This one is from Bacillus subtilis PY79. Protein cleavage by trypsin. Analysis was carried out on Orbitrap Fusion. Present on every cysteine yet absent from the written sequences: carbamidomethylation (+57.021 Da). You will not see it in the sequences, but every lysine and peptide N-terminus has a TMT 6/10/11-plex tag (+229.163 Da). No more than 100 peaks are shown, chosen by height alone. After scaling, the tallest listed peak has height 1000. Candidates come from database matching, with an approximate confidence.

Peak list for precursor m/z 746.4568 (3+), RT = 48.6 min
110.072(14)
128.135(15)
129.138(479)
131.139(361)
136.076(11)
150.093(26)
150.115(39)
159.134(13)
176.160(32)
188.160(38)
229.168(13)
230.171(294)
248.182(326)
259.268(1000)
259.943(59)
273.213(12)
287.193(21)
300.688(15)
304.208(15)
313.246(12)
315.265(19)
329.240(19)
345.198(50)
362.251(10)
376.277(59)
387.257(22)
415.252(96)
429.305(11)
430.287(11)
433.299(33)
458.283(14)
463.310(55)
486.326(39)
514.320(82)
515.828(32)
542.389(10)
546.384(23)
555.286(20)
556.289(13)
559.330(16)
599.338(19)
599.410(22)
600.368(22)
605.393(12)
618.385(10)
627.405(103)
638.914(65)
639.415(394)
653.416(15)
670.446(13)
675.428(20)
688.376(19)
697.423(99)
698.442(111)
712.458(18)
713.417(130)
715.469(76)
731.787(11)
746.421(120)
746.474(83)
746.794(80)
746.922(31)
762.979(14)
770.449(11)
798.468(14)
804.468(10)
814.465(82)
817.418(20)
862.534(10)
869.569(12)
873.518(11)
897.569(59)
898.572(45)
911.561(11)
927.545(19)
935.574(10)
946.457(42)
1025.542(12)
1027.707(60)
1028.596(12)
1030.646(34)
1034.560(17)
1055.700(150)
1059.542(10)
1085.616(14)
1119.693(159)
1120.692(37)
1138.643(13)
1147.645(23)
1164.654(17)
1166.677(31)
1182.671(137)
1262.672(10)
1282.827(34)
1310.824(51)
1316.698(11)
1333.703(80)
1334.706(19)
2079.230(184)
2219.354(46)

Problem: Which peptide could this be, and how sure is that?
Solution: GQVLAKPGTITP[Oxidation]HSK
Reliability: 85%

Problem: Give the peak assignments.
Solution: 129.138 -> reporter, 131.139 -> reporter, 230.171 -> cleaved tag, 1055.700 -> b6, 1182.671 -> y9, 713.417 -> y4, 698.442 -> b5, 627.405 -> b4, 415.252 -> b2, 814.465 -> y5, 514.320 -> b3, 1027.707 -> a6, 376.277 -> y1, 463.310 -> y2, 1310.824 -> b9, 486.326 -> a3, 1282.827 -> a9, 387.257 -> a2, 599.410 -> a4, 600.368 -> y3, 287.193 -> b1, 927.545 -> y6, 712.458 -> b10 2+, 1164.654 -> y9-H2O, 300.688 -> y3 2+, 128.135 -> reporter, 110.072 -> immonium H, 762.979 -> b11 2+, 1085.616 -> y8, 670.446 -> a5, 1028.596 -> y7, 605.393 -> b8 2+, 542.389 -> int. LAK, 862.534 -> y12 2+

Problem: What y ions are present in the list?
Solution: y1, y2, y3, y4, y5, y6, y7, y8, y9 and y12.

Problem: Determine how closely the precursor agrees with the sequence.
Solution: Using the theoretical m/z of 746.4577, one obtains an error of -1.2 ppm.

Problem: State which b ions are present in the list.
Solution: b1, b2, b3, b4, b5, b6, b8, b9, b10 and b11.